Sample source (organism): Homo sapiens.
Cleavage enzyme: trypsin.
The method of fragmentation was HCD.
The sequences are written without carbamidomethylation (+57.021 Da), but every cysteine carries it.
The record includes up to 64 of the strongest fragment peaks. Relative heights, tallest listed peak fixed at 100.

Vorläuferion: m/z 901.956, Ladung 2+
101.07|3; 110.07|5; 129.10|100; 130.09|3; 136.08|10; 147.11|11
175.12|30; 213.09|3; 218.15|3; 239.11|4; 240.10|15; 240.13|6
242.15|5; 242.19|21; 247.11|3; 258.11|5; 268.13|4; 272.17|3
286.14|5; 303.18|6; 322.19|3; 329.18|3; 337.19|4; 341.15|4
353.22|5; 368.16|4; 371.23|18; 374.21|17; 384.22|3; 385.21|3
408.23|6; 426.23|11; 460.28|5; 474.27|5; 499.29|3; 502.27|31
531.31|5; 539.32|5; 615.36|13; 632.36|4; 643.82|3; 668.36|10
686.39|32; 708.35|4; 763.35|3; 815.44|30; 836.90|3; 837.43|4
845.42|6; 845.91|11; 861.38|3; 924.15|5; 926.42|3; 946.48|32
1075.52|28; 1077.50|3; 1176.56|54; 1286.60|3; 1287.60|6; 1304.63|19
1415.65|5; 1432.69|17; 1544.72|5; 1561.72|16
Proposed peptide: LKEQQTEMEAIQAQR
Est. probability: 99%
Modifications: none
Matched intensity: 62%
Cleavages seen: 14 of 14
From protein: Centrosome-associated protein CEP250 (CEP250, Q9BV73)
Neutral mass: 1801.897 Da
Residues whose order the peaks leave open: none
Ions assigned: 101.07 imm(Q), 175.12 y1, 240.10 int(EQ-H2O), 242.15 int(IQ), 242.19 b2, 258.11 int(EQ), 303.18 y2, 353.22 b3-H2O, 371.23 b3, 374.21 y3, 384.22 int(AIQA), 408.23 y7^2+, 499.29 b4, 502.27 y4, 615.36 y5, 643.82 y11-H2O^2+, 686.39 y6, 815.44 y7, 836.90 y14-NH3^2+, 845.42 y14^2+, 946.48 y8, 1075.52 y9, 1176.56 y10, 1286.60 y11-H2O, 1287.60 y11-NH3, 1304.63 y11, 1415.65 y12-NH3, 1432.69 y12, 1544.72 y13-NH3, 1561.72 y13